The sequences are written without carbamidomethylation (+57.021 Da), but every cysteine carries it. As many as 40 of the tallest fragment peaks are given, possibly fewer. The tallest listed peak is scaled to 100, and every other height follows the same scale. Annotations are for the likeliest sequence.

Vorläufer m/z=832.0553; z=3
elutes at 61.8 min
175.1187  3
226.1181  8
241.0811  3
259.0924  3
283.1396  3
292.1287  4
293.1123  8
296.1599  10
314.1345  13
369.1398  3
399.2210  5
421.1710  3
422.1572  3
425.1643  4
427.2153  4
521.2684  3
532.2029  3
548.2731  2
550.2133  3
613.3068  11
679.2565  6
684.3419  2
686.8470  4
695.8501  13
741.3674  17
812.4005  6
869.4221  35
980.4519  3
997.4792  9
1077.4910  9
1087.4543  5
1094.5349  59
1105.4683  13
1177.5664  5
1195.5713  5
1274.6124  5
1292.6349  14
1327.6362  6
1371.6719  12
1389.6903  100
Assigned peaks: y1 +R (175.1187), y5 (613.3068), y6 +A (684.3419), y7 +G (741.3674), y8 +A (812.4005), y9 +G (869.4221), y10 +Q (997.4792), y11 +P (1094.5349), y12 +T (1195.5713), y13 +P (1292.6349), y14 +P (1389.6903), b3 +GAY (292.1287), b4 +E (421.1710), b5 +E (550.2133), b6 +E (679.2565), b10 (1105.4683), y10-17 (980.4519), y12-18 (1177.5664), y13-18 (1274.6124), y14-18 (1371.6719), b5-18 (532.2029), b10-18 (1087.4543), int. PQ (226.1181), int. EE-18 (241.0811), int. EE (259.0924), int. PQG (283.1396), int. YE (293.1123), int. PPT (296.1599), int. PTD (314.1345), int. YEE (422.1572), int. PTDL (427.2153), int. PPTPQ (521.2684)
Candidate sequences:
* GAYEEEPTDLPPTPQGAGAGYFAR (secure, 99%)
Modified residues: none
Theoretical neutral mass: 2493.1448 Da
Precursor error: -0.3 ppm
Matched intensity: 89%
Bonds covered: 15 of 23
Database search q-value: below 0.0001
Protein: Trehalose-6-phosphate phosphatase (SMACR_07606, A0A8S9A197)
Protein positions: 59-82
Protein's organism: Sordaria macrospora
Neutral mass: 2493.144 Da

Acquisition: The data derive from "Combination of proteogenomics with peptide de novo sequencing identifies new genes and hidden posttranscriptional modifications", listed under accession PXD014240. Sampled organism(s): Sordaria macrospora. Enzyme: trypsin.